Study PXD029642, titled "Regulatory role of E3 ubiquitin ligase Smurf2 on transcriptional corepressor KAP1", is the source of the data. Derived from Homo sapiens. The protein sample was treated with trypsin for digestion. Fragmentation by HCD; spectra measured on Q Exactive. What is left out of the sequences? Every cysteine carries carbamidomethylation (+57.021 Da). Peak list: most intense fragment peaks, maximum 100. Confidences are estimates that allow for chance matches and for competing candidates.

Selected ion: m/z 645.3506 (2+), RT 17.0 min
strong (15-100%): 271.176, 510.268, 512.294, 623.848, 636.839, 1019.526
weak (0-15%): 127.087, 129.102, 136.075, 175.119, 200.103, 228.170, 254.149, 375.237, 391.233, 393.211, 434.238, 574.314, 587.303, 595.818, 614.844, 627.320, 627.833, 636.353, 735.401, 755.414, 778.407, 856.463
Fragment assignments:
Y immonium 136.075
y_1 175.119
b_2-NH3 254.149
b_2 271.176
y_3 375.237
internal-YTK 393.211
b_3 434.238
y_8 2+ 510.268
y_4 512.294
y_9-NH3 2+ 587.303
y_9 2+ 595.818
y_5 627.320
p-NH3 2+ 636.839
y_6 755.414
b_6 778.407
y_7 856.463
y_8 1019.526
Possible sequences: {"VK(carb)YTKDHTVR": "80%", "(carb)-VKYTKDHTVR": "10%"}
Protein match: Transcription intermediary factor 1-beta (TRIM28, Q13263) | Protein positions: 184-193 | Neutral mass: 1288.687 Da